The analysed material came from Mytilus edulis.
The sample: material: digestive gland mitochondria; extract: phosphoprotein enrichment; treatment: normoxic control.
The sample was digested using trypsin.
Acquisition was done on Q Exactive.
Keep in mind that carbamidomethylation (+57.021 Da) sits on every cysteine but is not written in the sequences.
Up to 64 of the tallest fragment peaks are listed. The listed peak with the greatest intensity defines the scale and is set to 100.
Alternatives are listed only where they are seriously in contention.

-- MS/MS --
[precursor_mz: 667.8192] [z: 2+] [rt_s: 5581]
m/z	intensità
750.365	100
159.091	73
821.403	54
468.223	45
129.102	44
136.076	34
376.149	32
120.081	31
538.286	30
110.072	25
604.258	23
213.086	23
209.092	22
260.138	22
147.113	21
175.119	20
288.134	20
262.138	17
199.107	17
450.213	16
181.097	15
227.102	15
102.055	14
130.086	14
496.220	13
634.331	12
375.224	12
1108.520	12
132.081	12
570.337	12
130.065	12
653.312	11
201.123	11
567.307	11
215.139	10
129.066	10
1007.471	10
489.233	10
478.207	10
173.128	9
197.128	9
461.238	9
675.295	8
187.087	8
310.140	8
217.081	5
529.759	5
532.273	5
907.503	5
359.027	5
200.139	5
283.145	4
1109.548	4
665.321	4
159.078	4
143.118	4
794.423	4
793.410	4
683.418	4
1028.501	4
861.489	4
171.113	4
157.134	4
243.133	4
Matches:
1) EPTWAPDYLDK [near certain, 99%]
Formula: C62H87N13O20; Error: +3.6 ppm; Intensity explained: 63%; Cleavages seen: 9 of 10; Stretches of unproven order: E1-P2
Peak annotations: a1 at 102.055, y1-H2O at 129.102, y1-NH3 at 130.086, Imm-Y at 136.076, y1 at 147.113, Imm-W at 159.091, a2 at 199.107, b2-H2O at 209.092, internal PD at 213.086, b2 at 227.102, internal TW-CO at 260.138, y2 at 262.138, internal TW at 288.134, b3-H2O at 310.140, y3 at 375.224, internal PDY at 376.149, internal PDYL at 489.233, b4-H2O at 496.220, y4 at 538.286, internal PDYLD at 604.258, y5 at 653.312, y6 at 750.365, y7 at 821.403, y8 at 1007.471, y9 at 1108.520